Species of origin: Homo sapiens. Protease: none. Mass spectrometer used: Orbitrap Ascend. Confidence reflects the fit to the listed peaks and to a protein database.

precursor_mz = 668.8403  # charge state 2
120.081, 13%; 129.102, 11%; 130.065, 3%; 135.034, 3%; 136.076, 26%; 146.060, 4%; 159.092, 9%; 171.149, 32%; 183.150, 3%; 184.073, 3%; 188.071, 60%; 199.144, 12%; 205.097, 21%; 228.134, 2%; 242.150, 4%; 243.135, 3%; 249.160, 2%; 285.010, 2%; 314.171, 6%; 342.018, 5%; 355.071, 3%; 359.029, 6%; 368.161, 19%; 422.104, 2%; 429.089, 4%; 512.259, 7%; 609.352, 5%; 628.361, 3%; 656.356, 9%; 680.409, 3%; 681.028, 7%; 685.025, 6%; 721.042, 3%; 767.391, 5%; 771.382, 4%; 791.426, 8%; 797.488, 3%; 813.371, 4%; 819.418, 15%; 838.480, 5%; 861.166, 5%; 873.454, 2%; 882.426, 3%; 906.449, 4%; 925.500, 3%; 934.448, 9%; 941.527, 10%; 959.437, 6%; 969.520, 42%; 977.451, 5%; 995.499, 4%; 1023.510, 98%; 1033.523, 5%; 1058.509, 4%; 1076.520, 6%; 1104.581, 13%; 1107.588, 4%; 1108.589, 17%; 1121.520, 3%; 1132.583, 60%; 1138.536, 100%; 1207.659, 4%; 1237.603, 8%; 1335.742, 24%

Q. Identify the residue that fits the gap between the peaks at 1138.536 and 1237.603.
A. Taking the difference yields 99.067, in agreement with valine (V), residue mass 99.068.

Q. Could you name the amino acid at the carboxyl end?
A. Tryptophan, i.e. W.

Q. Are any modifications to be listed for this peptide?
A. Modifications to report: none.

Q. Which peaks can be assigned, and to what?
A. 205.10 is y(1) +W, 368.16 is y(2) +Y, 813.37 is y(6), 1023.51 is y(8) +PL, 512.26 is y(8)^2, 1138.54 is y(9) +D, 1237.60 is y(10) +V, 199.14 is b(2) +VV, 314.17 is b(3) +D, 680.41 is b(6) +PLR, 838.48 is b(8) +GT, 969.52 is b(9) +M, 1132.58 is b(10) +Y, 171.15 is a(2), 941.53 is a(9), 1104.58 is a(10), 656.36 is int. PLRGTM, 136.08 is immonium Y, 159.09 is immonium W

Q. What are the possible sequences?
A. VVDPLRGTMYW
Confidence in the match: 99%

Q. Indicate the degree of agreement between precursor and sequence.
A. Expected m/z 668.8395; deviation +1.1 ppm.

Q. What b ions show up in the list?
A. b2, b3, b6, b8, b9 and b10.